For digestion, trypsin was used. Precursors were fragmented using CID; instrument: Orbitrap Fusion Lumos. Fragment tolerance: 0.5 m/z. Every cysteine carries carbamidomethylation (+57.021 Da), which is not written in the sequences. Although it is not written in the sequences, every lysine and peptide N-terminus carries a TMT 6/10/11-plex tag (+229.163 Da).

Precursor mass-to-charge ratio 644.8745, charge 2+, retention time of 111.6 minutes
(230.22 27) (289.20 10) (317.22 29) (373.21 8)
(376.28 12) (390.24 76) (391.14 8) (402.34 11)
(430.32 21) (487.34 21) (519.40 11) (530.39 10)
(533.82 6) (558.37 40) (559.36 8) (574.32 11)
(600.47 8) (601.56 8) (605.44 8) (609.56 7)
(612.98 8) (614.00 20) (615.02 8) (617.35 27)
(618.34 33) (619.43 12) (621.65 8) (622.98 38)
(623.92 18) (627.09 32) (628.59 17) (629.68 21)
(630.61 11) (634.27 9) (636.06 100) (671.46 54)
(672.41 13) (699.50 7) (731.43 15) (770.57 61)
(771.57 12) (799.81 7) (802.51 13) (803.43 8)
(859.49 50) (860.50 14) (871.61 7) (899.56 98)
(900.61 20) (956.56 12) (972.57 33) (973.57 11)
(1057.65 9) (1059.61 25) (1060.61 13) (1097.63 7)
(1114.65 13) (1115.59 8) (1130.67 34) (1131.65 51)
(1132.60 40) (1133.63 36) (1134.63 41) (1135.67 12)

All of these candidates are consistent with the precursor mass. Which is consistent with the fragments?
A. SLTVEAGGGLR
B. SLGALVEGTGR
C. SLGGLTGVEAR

Answer: B, SLGALVEGTGR. b and y ions matched in the spectrum: 9 for A, 17 for B and 8 for C.

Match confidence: 0.99
Marked peaks: 289.20 (a1); 317.22 (b1); 373.21 (y4-NH3); 390.24 (y4); 391.14 (y4 13C); 402.34 (a2); 430.32 (b2); 487.34 (b3); 519.40 (y5); 530.39 (a4); 558.37 (b4); 559.36 (b4 13C); 600.47 (y6-H2O); 618.34 (y6); 619.43 (y6 13C); 636.06 (precursor-H2O(2+)); 671.46 (b5); 672.41 (b5 13C); 731.43 (y7); 770.57 (b6); 771.57 (b6 13C); 802.51 (y8); 803.43 (y8 13C); 859.49 (y9); 860.50 (y9 13C); 871.61 (a7); 899.56 (b7); 900.61 (b7 13C); 956.56 (b8); 972.57 (y10); 973.57 (y10 13C); 1057.65 (b9); 1097.63 (b10-NH3); 1114.65 (b10); 1115.59 (b10 13C)